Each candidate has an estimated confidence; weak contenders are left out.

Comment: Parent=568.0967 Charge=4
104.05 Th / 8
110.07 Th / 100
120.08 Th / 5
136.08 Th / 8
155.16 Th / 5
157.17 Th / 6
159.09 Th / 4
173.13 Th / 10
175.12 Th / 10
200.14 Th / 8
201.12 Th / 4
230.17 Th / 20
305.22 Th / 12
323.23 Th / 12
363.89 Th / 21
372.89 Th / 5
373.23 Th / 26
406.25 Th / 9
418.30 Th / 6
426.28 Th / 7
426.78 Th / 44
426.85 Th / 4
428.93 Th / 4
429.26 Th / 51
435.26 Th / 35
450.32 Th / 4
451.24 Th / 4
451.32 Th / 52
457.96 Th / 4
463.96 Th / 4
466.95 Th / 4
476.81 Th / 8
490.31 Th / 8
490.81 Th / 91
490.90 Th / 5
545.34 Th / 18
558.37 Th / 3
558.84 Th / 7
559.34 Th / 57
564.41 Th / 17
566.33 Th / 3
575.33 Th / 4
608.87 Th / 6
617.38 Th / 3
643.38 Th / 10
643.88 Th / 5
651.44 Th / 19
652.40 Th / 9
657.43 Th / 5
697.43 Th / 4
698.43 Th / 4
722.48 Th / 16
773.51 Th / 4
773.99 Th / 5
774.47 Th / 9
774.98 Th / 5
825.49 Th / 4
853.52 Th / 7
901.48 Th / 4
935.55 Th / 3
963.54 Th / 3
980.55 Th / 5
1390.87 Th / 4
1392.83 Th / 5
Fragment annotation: 110.07 is imm. H, 490.81 is b3^2+, 559.34 is b4^2+, 451.32 is y1, 426.78 is b2^2+, 435.26 is b6^3+, 373.23 is b4^3+, 651.44 is y3, 564.41 is y2, 722.48 is y4, 305.22 is cleaved tag, 173.13 is internal-SI-28, 643.38 is b6-18^2+, 406.25 is b5^3+, 104.05 is imm. M, 853.52 is y5, 608.87 is b5^2+, 643.88 is b6-17^2+, 201.12 is internal-SI
Best match: [TMTpro]-K[TMTpro]DQHVSIMASLK[TMTpro]
Estimated confidence: 99%
Modified residues: a TMTpro tag on the N-terminus, a TMTpro tag on K1 and a TMTpro tag on K12
Chemical formula: C82[13C]21H176N20[15N]6O27S
Calculated mass: 2268.3446 Da
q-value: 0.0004
Order taken from the database: K1-D2

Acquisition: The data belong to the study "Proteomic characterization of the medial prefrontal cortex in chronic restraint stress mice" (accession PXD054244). The material is from Mus musculus. Sample conditions: material: medial prefrontal cortex. The digest was prepared with trypsin. Instrument for these spectra: Orbitrap Fusion Lumos.